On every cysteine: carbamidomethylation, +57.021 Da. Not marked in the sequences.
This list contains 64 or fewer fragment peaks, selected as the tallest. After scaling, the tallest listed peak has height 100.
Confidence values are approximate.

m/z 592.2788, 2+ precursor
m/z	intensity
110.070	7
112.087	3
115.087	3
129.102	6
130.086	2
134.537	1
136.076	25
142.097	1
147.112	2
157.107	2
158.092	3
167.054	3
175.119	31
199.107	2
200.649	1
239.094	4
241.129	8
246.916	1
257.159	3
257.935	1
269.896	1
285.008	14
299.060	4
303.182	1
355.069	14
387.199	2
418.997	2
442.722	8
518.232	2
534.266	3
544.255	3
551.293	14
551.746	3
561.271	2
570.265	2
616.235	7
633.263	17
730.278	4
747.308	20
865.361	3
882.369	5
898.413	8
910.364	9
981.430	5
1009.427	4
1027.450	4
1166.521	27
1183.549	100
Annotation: {"y1": 175.119, "y4": 551.293, "y7": 898.413, "y8": 1027.450, "b3": 387.199, "b4": 518.232, "b5": 633.263, "b6": 747.308, "b7": 910.364, "b8": 1009.427, "y1-H2O": 157.107, "y1-NH3": 158.092, "y2-NH3": 257.159, "y4-NH3": 534.266, "b5-NH3": 616.235, "b6-NH3": 730.278, "parent": 1183.549, "imm(R-NH3)": 112.087, "imm(Y)": 136.076}
Hits:
1. RETMDNYVR (prob. 99%)
Mods: none
Theoretical neutral mass: 1182.5452 Da
Bond coverage: 8 of 8
Observed mass: 1182.543 Da
Order not shown by the fragments: none

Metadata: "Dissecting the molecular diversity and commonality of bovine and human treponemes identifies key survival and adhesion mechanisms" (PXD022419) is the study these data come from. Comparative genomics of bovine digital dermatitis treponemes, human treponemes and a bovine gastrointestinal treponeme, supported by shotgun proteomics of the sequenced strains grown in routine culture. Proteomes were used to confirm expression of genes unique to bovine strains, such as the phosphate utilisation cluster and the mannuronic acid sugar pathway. Sample details: material: cell pellet. The digesting enzyme was trypsin. MS used: Q Exactive.